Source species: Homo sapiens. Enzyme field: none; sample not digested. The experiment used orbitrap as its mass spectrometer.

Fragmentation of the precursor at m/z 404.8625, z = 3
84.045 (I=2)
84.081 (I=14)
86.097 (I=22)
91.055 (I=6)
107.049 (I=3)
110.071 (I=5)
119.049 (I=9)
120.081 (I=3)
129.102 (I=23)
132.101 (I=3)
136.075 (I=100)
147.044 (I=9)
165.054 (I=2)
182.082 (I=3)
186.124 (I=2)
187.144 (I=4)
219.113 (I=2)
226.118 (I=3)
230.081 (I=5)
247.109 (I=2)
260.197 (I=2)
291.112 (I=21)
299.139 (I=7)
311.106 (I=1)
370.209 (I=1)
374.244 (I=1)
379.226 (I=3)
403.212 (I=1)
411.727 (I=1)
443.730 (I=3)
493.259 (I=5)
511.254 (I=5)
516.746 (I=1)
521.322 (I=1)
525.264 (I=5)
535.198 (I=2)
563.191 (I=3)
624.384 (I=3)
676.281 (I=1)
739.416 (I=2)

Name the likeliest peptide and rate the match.
YYM(ox)DHINKL
Est. probability: 99%

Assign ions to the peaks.
84.081,immonium K-NH3
86.097,immonium L/I
110.071,immonium H
132.101,y(1)
136.075,immonium Y
260.197,y(2)
299.139,a(2)
311.106,int. YM(ox)
370.209,y(6)²⁺
374.244,y(3)
411.727,y(7)-CH4SO²⁺
443.730,y(7)²⁺
493.259,y(8)-CH4SO²⁺
516.746,y(8)-NH3²⁺
525.264,y(8)²⁺
563.191,int. YM(ox)DH
624.384,y(5)
739.416,y(6)

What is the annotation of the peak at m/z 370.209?
For m/z 370.209, the assignment is y(6)²⁺: the last 6 residues (DHINKL), charge 2+.

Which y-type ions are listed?
y1, y2, y3, y5, y6, y7 and y8.

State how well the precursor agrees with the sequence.
Computed m/z 404.8621, giving +1.0 ppm error.

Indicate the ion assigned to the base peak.
The peak at m/z 136.075 is assigned to immonium Y, which represents the immonium ion of tyrosine.